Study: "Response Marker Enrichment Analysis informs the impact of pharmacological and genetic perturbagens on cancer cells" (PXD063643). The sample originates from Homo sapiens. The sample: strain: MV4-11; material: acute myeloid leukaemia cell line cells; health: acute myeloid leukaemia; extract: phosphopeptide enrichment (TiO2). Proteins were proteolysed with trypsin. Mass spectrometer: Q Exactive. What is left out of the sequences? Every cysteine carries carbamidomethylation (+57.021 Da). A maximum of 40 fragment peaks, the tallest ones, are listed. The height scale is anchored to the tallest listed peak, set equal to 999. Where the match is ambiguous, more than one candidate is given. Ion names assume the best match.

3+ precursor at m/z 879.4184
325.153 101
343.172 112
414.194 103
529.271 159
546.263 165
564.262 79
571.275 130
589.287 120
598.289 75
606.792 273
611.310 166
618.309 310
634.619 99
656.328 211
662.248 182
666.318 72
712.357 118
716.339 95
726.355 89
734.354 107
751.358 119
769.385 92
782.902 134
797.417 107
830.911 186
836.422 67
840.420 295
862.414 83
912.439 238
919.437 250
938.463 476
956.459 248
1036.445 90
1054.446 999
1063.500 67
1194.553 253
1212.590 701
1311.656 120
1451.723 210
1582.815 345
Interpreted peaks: 618.309 y6 | 1054.446 y10 | 611.310 b6 | 712.357 b7 | 840.420 b8 | 571.275 b11²⁺ | 1212.590 b12 | 606.792 b12²⁺ | 1311.656 b13 | 656.328 b13²⁺ | 1582.815 b16 | 956.459 y10-H3PO4 | 1036.445 y10-H2O | 1194.553 b12-H2O | 598.289 b12-NH3²⁺ | 1451.723 b15-H2O | 726.355 b15-H2O²⁺ | 782.902 b16-H2O²⁺ | 414.194 int PQST
Interpretation: KQEGPATQVDSAVGTLPATS[Phospho]PQSTSV (medium, 75%) or KQEGPATQVDSAVGTLPAT[Phospho]SPQSTSV (very low, 15%)
Too few site-determining ions to place the modification firmly.
Source protein: Isoform 6 of Treacle protein (TCOF1, Q13428-6)
Organism: Homo sapiens
Measured neutral mass: 2635.233 Da